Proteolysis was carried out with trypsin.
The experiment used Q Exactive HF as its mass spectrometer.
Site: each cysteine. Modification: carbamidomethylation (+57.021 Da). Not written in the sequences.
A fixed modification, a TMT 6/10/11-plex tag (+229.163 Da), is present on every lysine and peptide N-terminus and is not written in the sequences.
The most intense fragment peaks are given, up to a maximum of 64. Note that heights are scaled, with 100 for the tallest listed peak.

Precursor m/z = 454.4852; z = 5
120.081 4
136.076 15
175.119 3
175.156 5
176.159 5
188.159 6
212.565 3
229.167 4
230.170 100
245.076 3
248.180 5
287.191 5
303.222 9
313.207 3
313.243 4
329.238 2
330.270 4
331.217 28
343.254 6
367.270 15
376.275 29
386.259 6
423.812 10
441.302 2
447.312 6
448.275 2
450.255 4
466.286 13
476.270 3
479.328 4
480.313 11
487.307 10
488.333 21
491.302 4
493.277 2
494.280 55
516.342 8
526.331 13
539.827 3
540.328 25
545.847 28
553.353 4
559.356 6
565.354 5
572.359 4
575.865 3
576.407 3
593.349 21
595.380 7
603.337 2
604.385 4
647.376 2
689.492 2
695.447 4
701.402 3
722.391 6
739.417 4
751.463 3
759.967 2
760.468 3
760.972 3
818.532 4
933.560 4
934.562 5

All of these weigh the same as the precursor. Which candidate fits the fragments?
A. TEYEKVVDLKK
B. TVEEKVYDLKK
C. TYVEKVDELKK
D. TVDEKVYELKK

C = TYVEKVDELKK. Matches among the b and y ions: 4 for A, 4 for B, 14 for C and 6 for D.

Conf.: confident
Explained peaks: 230.170 cleaved tag | 494.280 b2 | 376.275 y1 | 331.217 b1 | 545.847 y5 2+ | 540.328 b5 2+ | 488.333 y4 2+ | 593.349 b3 | 367.270 y2 2+ | 136.076 imm. Y | 466.286 a2 | 423.812 y3 2+ | 487.307 int. EK | 303.222 a1 | 516.342 y7 3+ | 595.380 y6 2+ | 722.391 b4 | 559.356 y8 3+ | 565.354 a3 | 479.328 y4-H2O 2+ | 572.359 int. KVD | 476.270 b2-H2O | 701.402 int. EKVD | 245.076 int. DE | 647.376 b7 2+